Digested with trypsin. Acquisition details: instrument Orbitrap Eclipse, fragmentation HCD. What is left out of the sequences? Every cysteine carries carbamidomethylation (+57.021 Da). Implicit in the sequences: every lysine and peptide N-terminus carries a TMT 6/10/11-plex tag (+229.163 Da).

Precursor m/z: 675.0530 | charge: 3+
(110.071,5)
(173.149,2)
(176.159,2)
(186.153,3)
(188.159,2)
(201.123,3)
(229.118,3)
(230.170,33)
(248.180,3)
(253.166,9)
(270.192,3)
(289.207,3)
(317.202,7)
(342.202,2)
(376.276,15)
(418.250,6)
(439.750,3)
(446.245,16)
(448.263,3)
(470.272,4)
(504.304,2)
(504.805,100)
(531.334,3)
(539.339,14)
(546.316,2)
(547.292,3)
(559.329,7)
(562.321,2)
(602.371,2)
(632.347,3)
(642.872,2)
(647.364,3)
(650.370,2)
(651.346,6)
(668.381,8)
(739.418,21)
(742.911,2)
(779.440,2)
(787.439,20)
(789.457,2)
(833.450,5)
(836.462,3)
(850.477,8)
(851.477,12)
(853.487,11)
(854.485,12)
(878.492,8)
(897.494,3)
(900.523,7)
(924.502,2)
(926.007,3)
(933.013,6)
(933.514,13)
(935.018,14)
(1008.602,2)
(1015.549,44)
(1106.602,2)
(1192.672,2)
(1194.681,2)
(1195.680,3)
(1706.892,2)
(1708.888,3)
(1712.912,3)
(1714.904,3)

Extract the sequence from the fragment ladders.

The precursor at m/z 675.0530, charge 3+, has a neutral mass of 2022.137 Da.

y series, read from the C-terminus, beginning at water plus a proton (19.018):
y1 376.276: +357.258 = K(+229.16)
y2 539.339: +163.063 = Y
y3 668.381: +129.042 = E
y4 739.418: +71.037 = A
y6 1008.602: +269.184 = maybe L/I + R; order not shown
What is left from the last y ion to MH+: 1014.54 = an unresolved gap

With a proton (1.007) as the starting point, the b ladder from the N-terminus reads:
b1 317.202: +316.195 = S with the terminal +229.16
b2 446.245: +129.043 = E
b3 559.329: +113.084 = L/I
b5 787.439: +228.110 = maybe D + L/I, or E + V, or M + P; order not shown
b6 900.523: +113.084 = L/I
b7 1015.549: +115.026 = D

Combined: SEL<228.110>LD<269.184>AEYK. These steps give only the mass of each gap. Any L could be I.

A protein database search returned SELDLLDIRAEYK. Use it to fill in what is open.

Gap 228.110 -> DL (228.111)
Gap 269.184 -> IR (269.185)
The peptide's calculated mass is 2022.140 Da.

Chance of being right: 99%
Marked peaks: 504.805 y6 2+, 1015.549 b7, 230.170 cleaved tag, 739.418 y4, 787.439 b5, 446.245 b2, 376.276 y1, 539.339 y2, 878.492 y5-NH3, 668.381 y3, 559.329 b3, 900.523 b6, 317.202 b1, 418.250 a2, 470.272 internal-IRAE, 201.123 internal-LD-CO, 439.750 y5-NH3 2+, 448.263 y5 2+, 289.207 a1, 229.118 internal-LD, 531.334 a3, 270.192 internal-IR, 789.457 y11 2+, 1106.602 y7-NH3, 1008.602 y6, 650.370 y3-H2O, 742.911 b11 2+, 342.202 internal-LDL, 642.872 b9 2+, 562.321 y7 2+